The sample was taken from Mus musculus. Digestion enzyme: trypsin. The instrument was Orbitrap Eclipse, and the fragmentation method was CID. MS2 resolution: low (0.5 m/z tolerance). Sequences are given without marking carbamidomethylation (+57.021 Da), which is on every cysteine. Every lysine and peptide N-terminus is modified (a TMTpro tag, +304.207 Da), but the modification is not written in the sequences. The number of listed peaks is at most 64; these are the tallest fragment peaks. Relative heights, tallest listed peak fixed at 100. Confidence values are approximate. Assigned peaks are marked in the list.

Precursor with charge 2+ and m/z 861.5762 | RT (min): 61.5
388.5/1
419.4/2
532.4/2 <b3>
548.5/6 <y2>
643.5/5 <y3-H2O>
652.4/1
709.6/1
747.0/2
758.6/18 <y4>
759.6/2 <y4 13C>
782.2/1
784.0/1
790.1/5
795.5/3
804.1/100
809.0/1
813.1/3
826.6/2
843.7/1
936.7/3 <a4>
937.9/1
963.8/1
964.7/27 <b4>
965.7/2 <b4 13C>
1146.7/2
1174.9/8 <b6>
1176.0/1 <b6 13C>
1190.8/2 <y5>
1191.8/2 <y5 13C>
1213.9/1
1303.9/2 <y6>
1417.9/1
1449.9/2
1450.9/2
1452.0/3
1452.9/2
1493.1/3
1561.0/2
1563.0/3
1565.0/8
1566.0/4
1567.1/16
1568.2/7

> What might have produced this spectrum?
{"GGIKPIPK": "95%"}

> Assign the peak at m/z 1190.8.
Ion: y5. m/z: 1190.8. Corresponds to the last 5 residues (KPIPK), charge 1+.

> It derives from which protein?
DNA ligase 3 (Lig3, P97386), residues 897 to 904.

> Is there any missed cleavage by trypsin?
No site was missed.